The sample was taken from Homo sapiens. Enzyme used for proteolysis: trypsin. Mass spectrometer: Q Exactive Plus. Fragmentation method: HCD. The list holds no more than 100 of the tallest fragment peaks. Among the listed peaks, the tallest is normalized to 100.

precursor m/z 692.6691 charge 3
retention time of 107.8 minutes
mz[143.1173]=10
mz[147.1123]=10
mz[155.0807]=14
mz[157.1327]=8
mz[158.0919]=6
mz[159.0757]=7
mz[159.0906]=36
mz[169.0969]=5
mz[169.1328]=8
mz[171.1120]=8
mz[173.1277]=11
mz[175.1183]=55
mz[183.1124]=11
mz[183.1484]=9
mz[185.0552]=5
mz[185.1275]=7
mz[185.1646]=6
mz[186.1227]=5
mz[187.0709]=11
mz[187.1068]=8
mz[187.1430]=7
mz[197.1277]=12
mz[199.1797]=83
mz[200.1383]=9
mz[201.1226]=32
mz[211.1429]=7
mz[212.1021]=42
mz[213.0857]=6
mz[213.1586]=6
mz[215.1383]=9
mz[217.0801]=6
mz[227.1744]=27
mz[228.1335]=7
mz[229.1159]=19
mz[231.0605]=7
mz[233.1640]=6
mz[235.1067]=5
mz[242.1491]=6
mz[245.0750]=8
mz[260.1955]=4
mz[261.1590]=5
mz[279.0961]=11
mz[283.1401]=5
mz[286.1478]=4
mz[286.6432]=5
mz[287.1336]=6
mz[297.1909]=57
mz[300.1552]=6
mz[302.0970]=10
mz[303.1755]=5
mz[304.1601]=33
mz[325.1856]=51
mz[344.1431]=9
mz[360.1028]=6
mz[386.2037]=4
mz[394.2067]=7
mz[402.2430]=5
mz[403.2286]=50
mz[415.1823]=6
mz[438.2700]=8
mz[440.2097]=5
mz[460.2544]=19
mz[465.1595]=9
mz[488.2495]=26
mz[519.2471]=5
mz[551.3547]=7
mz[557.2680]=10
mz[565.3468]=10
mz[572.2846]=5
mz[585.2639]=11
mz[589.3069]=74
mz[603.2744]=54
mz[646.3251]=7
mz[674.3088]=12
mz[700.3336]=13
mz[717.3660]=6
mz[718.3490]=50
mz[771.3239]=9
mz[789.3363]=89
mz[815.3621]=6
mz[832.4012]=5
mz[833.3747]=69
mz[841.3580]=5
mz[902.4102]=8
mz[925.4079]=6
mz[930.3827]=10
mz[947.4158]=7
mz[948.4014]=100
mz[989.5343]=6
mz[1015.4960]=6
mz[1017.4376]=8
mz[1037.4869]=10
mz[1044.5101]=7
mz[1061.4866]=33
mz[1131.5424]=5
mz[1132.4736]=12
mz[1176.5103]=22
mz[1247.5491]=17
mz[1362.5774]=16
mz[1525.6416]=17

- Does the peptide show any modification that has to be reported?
  Yes (deamidation on N12 and deamidation on Q17).

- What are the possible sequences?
  IIPGGIYDADLN[Deamidated]DEWVQ[Deamidated]R
Probability correct: 0.99
Close rivals: nothing close

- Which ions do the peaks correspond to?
  143.12 -> GI-CO internal, 155.08 -> PG internal, 158.09 -> y1-NH3, 159.08 -> DA-CO internal, 159.09 -> immonium W, 171.11 -> GI internal, 175.12 -> y1, 183.15 -> IP-CO internal, 187.07 -> DA internal, 199.18 -> a2, 201.12 -> DL-CO internal, 211.14 -> IP internal, 212.10 -> PGG internal, 217.08 -> DE-CO internal, 227.17 -> b2, 228.13 -> GGI internal, 229.12 -> DL internal, 231.06 -> N[Deamidated]D internal, 245.08 -> DE internal, 279.10 -> YD internal, 286.15 -> y2-H2O, 286.64 -> y4-NH3^2+, 287.13 -> y2-NH3, 300.16 -> ADL internal, 302.10 -> DAD internal, 304.16 -> y2, 325.19 -> IPGG internal, 344.14 -> DLN[Deamidated] internal, 360.10 -> N[Deamidated]DE internal, 386.20 -> y3-NH3, 403.23 -> y3, 415.18 -> DADL internal, 438.27 -> b5, 465.16 -> YDAD internal, 488.25 -> PGGIY internal, 551.35 -> b6, 572.28 -> y4-NH3, 589.31 -> y4, 603.27 -> PGGIYD internal, 700.33 -> y5-H2O, 718.35 -> y5, 815.36 -> y6-H2O, 833.37 -> y6, 925.41 -> y16^2+, 930.38 -> y7-H2O, 948.40 -> y7, 1015.50 -> b10, 1061.49 -> y8, 1176.51 -> y9, 1247.55 -> y10, 1362.58 -> y11, 1525.64 -> y12

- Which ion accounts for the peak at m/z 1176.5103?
  The ion observed at m/z 1176.5103 is y9. It represents the last 9 residues (DLNDEWVQR), charge 1+.

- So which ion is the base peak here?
  The ion y7 gives the peak at m/z 948.4014; it corresponds to the last 7 residues (NDEWVQR), charge 1+.

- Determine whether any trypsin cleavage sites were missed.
  Count: 0.

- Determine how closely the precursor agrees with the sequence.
  By calculation the m/z is 692.6689, which means an error of +0.3 ppm.